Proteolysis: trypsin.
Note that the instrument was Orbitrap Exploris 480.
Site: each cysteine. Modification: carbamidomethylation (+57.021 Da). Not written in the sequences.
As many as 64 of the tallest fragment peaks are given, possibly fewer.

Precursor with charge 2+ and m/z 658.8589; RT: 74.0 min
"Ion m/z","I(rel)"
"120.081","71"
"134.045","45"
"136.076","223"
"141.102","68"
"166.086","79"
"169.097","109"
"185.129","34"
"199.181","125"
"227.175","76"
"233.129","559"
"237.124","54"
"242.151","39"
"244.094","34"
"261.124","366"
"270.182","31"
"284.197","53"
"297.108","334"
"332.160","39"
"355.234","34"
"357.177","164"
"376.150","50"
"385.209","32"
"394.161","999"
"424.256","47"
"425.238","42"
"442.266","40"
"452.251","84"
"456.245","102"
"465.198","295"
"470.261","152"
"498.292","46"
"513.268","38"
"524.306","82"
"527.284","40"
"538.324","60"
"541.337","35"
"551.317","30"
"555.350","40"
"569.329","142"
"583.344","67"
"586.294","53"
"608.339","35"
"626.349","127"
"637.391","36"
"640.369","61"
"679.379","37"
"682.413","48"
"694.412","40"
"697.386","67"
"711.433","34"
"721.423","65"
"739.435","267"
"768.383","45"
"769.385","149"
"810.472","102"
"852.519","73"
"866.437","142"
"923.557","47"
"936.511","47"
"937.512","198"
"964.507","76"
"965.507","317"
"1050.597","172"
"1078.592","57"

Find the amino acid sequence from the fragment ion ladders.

Precursor record: m/z 658.8589 | charge 2+ | neutral mass 1315.703 Da.

Reading the y ions from the C-terminus, with water plus a proton (19.018) as the start:
y1 134.045: +115.027 = D
y2 297.108: +163.063 = Y
y3 394.161: +97.053 = P
y4 465.198: +71.037 = A
Taking the last y ion from MH+ leaves 851.51 = a gap that this step does not resolve

With a proton (1.007) as the starting point, the b ladder from the N-terminus reads:
b2 227.175: +226.168 = maybe L/I + L/I
b3 284.197: +57.022 = G
b4 355.234: +71.037 = A
b5 470.261: +115.027 = D
b6 583.344: +113.083 = L/I
b7 682.413: +99.069 = V
b8 739.435: +57.022 = G
b9 852.519: +113.084 = L/I
b10 923.557: +71.038 = A
Step from the final b ion to the whole peptide (MH+ - H2O): 375.14 = a gap that this step does not resolve

Result: [gap 226.168]GADLVGLAPYD, incomplete where a mass is shown. Read L as L or I.

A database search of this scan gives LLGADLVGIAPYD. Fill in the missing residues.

226.168 = LL (calculated 226.168)
The peptide's calculated mass is 1315.702 Da.

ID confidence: 0.99
Fragment ions:
  134.045 y1
  136.076 immonium Y
  141.102 internal AP-CO
  169.097 internal AP
  185.129 internal IA
  199.181 a2
  227.175 b2
  233.129 internal PY-CO
  242.151 internal LGA
  244.094 internal GAD
  261.124 internal PY
  270.182 internal LVG
  284.197 b3
  297.108 y2
  332.160 internal APY
  355.234 b4
  357.177 internal LGAD
  376.150 y3-H2O
  385.209 internal DLVG
  394.161 y3
  442.266 a5
  452.251 b5-H2O
  465.198 y4
  470.261 b5
  555.350 a6
  583.344 b6
  682.413 b7
  721.423 b8-H2O
  739.435 b8
  852.519 b9
  923.557 b10